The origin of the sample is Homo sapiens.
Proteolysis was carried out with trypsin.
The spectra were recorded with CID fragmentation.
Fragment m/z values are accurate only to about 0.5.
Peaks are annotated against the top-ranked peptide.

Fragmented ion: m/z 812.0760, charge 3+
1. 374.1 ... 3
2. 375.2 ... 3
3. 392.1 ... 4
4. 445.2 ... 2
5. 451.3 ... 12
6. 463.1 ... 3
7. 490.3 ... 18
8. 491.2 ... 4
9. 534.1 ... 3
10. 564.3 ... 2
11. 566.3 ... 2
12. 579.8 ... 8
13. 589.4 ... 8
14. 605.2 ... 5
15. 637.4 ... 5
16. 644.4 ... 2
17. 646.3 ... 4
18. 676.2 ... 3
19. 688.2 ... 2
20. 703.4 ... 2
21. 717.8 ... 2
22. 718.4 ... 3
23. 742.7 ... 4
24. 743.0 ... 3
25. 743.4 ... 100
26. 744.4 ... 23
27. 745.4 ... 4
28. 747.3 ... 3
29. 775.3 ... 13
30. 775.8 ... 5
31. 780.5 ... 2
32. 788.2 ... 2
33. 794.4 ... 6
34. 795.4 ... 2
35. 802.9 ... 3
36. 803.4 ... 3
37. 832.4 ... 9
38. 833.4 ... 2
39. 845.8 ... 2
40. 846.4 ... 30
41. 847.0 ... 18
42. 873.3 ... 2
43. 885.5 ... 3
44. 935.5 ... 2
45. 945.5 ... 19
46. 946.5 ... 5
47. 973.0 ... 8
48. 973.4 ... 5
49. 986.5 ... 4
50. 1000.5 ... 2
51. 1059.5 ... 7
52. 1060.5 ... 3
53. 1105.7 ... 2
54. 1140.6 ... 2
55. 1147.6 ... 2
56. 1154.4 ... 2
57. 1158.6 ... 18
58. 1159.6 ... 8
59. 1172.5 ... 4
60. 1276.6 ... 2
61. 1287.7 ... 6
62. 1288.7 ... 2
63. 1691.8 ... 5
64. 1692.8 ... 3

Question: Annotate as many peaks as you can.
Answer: 743.4: y7+; 885.5: y9+ +AA; 1000.5: y10+ +D; 1147.6: y11+ +M[Oxidation]; 1276.6: y12+ +E; 703.4: b5+; 832.4: b6+ +E; 945.5: b7+ +I; 1059.5: b8+ +N; 1158.6: b9+ +V; 579.8: b9++; 1287.7: b10+ +E; 644.4: b10++; 717.8: b11++ +M[Oxidation]; 775.3: b12++ +D; 1691.8: b14+ +AA; 846.4: b14++; 1140.6: b9-H2O+; 490.3: y4+ or b2+; 744.4: y7+ 13C; 833.4: b6+ 13C; 946.5: b7+ 13C; 1060.5: b8+ 13C; 1159.6: b9+ 13C; 1288.7: b10+ 13C; 1692.8: b14+ 13C

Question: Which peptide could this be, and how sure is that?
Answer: [TMTpro]-GQVGGEINVEM[Oxidation]DAAPGVDLSR, very high, 99%

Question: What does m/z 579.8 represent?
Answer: The identity of the m/z 579.8 peak is b9++: the first 9 residues (GQVGGEINV), charge 2+.